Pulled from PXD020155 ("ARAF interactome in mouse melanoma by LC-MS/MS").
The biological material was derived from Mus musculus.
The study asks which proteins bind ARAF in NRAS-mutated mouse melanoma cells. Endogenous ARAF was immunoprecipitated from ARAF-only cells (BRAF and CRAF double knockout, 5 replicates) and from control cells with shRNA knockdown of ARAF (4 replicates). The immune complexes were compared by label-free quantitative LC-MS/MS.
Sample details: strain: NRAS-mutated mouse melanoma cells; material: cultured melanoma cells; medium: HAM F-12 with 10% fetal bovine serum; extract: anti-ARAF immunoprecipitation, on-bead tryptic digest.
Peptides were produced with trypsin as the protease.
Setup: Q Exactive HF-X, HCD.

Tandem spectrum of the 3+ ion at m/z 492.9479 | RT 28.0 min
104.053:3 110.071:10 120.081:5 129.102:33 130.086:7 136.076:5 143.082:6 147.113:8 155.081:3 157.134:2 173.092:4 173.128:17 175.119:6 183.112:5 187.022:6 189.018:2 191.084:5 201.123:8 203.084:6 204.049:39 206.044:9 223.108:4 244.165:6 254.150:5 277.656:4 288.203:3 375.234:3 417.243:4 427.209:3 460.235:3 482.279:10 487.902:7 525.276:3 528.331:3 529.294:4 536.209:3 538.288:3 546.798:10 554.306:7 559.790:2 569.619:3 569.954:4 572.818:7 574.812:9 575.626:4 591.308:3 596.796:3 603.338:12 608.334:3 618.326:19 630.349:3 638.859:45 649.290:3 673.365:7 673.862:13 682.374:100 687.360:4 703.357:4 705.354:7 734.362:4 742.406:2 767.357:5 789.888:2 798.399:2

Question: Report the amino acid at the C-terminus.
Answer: The residue is lysine (K).

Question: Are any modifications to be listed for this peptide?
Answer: None to report.

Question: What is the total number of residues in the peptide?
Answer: 13 residues long.

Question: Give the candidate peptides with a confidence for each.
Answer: ISALEGYRGQRVK, secure

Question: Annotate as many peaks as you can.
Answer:
m/z 682.374: y12 2+
m/z 638.859: y11 2+
m/z 129.102: y1-H2O
m/z 173.128: a2
m/z 673.862: y12-NH3 2+
m/z 603.338: y10 2+
m/z 546.798: y9 2+
m/z 482.279: y8 2+
m/z 147.113: y1
m/z 201.123: b2
m/z 673.365: y12-H2O 2+
m/z 130.086: y1-NH3
m/z 244.165: a3
m/z 183.112: b2-H2O
m/z 136.076: immonium Y
m/z 254.150: b3-H2O
m/z 734.362: b7
m/z 630.349: y11-NH3 2+
m/z 538.288: b10 2+

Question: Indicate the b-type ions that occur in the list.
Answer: b2, b7 and b10.

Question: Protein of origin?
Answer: Asparagine--tRNA ligase, cytoplasmic (Nars1, Q8BP47), residues 128 to 140.

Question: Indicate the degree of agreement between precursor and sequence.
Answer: The error is +0.7 ppm, given a calculated m/z of 492.9476.